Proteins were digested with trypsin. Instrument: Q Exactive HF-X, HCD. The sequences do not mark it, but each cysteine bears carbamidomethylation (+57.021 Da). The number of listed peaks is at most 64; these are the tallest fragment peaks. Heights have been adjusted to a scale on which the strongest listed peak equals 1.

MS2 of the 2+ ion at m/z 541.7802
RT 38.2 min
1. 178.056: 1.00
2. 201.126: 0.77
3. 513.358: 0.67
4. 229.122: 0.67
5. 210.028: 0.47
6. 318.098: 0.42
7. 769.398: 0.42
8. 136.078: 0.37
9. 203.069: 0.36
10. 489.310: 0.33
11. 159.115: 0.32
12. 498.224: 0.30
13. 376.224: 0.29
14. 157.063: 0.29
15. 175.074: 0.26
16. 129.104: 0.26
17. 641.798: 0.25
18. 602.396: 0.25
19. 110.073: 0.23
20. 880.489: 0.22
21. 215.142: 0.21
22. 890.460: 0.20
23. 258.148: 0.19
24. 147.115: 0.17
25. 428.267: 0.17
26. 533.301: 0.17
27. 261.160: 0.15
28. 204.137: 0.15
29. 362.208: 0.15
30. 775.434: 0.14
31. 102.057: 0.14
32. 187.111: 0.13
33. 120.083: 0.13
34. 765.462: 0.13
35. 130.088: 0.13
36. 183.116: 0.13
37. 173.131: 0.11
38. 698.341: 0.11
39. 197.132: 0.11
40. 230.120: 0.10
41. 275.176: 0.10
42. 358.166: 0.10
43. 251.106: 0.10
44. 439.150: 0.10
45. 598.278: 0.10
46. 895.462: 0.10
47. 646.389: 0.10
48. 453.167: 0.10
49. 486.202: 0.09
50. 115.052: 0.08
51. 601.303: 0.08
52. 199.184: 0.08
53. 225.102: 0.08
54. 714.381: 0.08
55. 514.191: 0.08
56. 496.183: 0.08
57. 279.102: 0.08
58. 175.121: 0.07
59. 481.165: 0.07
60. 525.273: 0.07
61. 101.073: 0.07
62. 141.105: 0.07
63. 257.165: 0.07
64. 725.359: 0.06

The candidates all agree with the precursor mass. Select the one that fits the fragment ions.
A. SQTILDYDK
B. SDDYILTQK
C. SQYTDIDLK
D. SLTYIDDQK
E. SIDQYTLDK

It's B: SDDYILTQK. Matched ions (b and y): 1 for A, 10 for B, 1 for C, 3 for D and 2 for E.

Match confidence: 99%
Assigned peaks: 101.073 imm. Q, 129.104 y1-H2O, 130.088 y1-NH3, 136.078 imm. Y, 147.115 y1, 175.074 a2, 203.069 b2, 257.165 y2-H2O, 258.148 y2-NH3, 275.176 y2, 318.098 b3, 376.224 y3, 453.167 a4, 481.165 b4, 489.310 y4, 602.396 y5, 765.462 y6, 880.489 y7